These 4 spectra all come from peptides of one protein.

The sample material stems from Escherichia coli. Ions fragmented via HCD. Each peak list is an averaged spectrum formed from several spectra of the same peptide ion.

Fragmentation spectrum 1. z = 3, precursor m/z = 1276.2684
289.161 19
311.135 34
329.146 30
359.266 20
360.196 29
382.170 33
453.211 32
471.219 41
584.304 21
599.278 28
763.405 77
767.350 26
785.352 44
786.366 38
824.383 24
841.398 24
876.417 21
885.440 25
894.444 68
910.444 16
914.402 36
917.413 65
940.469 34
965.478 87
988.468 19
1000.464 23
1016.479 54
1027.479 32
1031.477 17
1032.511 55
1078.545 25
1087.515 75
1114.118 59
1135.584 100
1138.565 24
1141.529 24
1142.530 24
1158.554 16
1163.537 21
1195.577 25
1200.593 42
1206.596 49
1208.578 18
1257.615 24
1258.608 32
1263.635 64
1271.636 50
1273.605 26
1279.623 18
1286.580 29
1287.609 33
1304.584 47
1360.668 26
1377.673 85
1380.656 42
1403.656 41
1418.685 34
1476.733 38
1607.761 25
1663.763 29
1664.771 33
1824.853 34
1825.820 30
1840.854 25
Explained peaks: 359.266 [y3 +IVK], 763.405 [y7], 894.444 [y8 +M], 965.478 [y9 +A], 1078.545 [y10 +L], 1135.584 [y11 +G], 1206.596 [y12 +A], 1263.635 [y13 +G], 1377.673 [y14 +N], 1476.733 [y15 +V], 1840.854 [y18 +GC[Carbamidomethyl]M[Oxidation]], 329.146 [b3 +EAQ], 471.219 [b5 +AA], 599.278 [b6 +Q], 785.352 [b7 +W], 914.402 [b8 +E], 1027.479 [b9 +L], 1141.529 [b10 +N], 1304.584 [b11 +Y], 1403.656 [b12 +V], 876.417 [y8-H2O], 1360.668 [y14-NH3], 311.135 [b3-H2O], 382.170 [b4-H2O], 453.211 [b5-H2O], 767.350 [b7-H2O], 1286.580 [b11-H2O], 786.366 [b7 iso1], 1142.530 [b10 iso1]
Putative IDs:
1. EAQAAQWELNYVALDGNIGC[Carbamidomethyl]M[Oxidation]VNGAGLAMGTMDIVK: 0.99

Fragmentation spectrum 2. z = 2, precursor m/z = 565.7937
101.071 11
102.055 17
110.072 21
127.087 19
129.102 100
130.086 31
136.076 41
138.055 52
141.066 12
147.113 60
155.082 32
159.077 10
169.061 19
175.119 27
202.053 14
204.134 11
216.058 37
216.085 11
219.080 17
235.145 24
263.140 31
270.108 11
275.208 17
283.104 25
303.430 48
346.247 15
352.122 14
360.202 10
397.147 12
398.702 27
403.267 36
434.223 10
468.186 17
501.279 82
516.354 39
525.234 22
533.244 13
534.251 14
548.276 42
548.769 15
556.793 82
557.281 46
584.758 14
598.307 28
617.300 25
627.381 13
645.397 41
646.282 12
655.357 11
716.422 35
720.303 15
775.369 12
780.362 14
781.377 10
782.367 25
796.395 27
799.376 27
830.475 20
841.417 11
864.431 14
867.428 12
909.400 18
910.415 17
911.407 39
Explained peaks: 147.113 [y1 +K], 275.208 [y2 +K], 346.247 [y3 +A], 403.267 [y4 +G], 516.354 [y5 +L], 645.397 [y6 +E], 716.422 [y7 +A], 830.475 [y8 +N], 501.279 [y10++ +GN], 129.102 [y1-H2O], 130.086 [y1-NH3], 627.381 [y6-H2O], 169.061 [b2-H2O], 283.104 [b3-H2O], 397.147 [b4-H2O], 468.186 [b5-H2O], 102.055 [a1], 159.077 [a2], 556.793 [precursor-H2O++], 557.281 [precursor-NH3++]
Putative IDs:
1. EGNNAELGAKK: 0.99

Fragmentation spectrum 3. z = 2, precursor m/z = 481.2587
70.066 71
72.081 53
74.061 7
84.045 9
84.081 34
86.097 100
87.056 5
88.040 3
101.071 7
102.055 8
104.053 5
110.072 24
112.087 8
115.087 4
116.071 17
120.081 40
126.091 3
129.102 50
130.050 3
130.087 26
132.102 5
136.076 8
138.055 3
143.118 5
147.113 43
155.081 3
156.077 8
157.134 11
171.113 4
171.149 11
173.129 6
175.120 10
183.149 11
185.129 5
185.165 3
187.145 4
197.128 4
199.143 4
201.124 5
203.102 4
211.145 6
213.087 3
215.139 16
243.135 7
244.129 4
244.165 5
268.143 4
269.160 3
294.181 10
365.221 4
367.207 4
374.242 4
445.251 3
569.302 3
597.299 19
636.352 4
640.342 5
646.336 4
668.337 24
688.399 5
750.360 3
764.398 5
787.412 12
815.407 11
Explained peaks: 147.113 [y1 +K], 294.181 [y2 +F], 365.221 [y3 +A], 268.143 [b2 +E[Glu->pyro-Glu]R], 367.207 [b3 +V], 597.299 [b5 +TE], 668.337 [b6 +A], 815.407 [b7 +F], 129.102 [y1-H2O], 130.087 [y1-NH3], 84.045 [a1], 569.302 [a5], 640.342 [a6], 787.412 [a7], 72.081 [Imm-V], 74.061 [Imm-T], 84.081 [Imm-K-NH3], 102.055 [Imm-E], 112.087 [Imm-R-NH3], 120.081 [Imm-F]
Putative IDs:
1. E[Glu->pyro-Glu]RVTEAFK: 0.99

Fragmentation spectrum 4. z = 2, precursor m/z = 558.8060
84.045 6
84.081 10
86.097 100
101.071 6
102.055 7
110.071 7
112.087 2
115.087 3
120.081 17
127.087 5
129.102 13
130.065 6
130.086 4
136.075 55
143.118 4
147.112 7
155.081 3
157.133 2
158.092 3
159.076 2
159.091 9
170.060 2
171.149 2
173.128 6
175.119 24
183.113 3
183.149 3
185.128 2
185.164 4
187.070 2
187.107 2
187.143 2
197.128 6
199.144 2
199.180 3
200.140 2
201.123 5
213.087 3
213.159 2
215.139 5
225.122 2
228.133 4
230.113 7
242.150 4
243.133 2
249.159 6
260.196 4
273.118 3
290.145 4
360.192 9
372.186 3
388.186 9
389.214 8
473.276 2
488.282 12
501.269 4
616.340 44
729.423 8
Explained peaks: 175.119 [y1 +R], 290.145 [y2 +D], 389.214 [y3 +V], 488.282 [y4 +V], 616.340 [y6 +GA], 729.423 [y7 +L], 225.122 [b2 +E[Glu->pyro-Glu]L], 388.186 [b3 +Y], 501.269 [b4 +L], 158.092 [y1-NH3], 273.118 [y2-NH3], 372.186 [y3-NH3], 84.045 [a1], 197.128 [a2], 360.192 [a3], 473.276 [a4], 171.149 [VV-CO internal], 199.144 [VV internal], 228.133 [GAV internal], 242.150 [LGA internal], 86.097 [Imm-L/I], 112.087 [Imm-R-NH3], 136.075 [Imm-Y]
Putative IDs:
1. E[Glu->pyro-Glu]LYLGAVVDR: 0.99

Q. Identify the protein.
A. Succinate--CoA ligase [ADP-forming] subunit beta (sucC, P0A836).

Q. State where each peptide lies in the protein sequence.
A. ELYLGAVVDR (107-116), EAQAAQWELNYVALDGNIGCMVNGAGLAMGTMDIVK (242-277), ERVTEAFK (296-303), EGNNAELGAKK (350-360).

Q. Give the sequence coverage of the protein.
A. 65 of 388 amino acid residues (17%).